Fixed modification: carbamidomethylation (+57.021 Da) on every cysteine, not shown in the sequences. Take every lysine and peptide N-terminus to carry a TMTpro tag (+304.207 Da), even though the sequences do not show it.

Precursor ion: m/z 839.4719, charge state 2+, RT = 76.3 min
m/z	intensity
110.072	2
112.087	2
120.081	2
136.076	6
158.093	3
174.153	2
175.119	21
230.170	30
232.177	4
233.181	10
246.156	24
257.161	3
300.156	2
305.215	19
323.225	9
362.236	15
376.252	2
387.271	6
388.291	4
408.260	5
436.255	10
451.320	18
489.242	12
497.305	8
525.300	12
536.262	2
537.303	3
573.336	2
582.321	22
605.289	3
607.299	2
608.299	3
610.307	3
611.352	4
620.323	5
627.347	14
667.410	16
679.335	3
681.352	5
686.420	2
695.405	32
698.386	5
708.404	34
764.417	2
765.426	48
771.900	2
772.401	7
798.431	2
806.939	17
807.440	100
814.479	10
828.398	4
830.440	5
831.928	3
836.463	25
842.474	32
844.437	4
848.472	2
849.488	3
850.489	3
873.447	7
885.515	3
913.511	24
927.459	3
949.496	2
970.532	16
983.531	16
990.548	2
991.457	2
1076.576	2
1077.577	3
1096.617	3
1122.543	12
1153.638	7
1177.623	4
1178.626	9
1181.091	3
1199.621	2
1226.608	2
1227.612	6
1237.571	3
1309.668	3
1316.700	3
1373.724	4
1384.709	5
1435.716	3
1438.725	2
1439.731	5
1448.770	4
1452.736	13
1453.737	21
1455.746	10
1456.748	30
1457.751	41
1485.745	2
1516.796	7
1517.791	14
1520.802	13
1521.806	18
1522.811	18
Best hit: GYGLFAGPCK
Confidence in the match: 99%
Formula: C65[13C]14H122N14[15N]4O19S
Precursor error: +5.2 ppm
Protein match: DNA-dependent protein kinase catalytic subunit (PRKDC, P78527)
Residues: 365-374
Neutral mass: 1676.929 Da
Stretches of unproven order: none
Explained peaks: 765.426 = y4, 708.404 = y3, 842.474 = b5, 695.405 = b4, 836.463 = y5, 913.511 = b6, 582.321 = b3, 305.215 = tag ion, 451.320 = y1, 667.410 = a4, 970.532 = b7, 983.531 = y6, 362.236 = b1, 525.300 = b2, 814.479 = a5, 497.305 = a2, 1153.638 = y8, 136.076 = imm(Y), 1227.612 = b9, 611.352 = y2, 1096.617 = y7, 1316.700 = y9, 885.515 = a6, 1199.621 = a9, 120.081 = imm(F)
Probable second peptide in the scan: MTSGM(ox)YLGEIVR [z=2] - 175.119 = y1, 387.271 = y3, 537.303 = b2, 573.336 = y5, 681.352 = b4, 686.420 = y6, 828.398 = b5, 849.488 = y7, 991.457 = b6

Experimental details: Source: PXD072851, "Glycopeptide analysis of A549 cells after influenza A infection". Conditions of this sample: organism: Homo sapiens; influenza A virus; strain: A549; material: cells; fraction: F14. Enzyme: trypsin. Note that fragmentation was by HCD.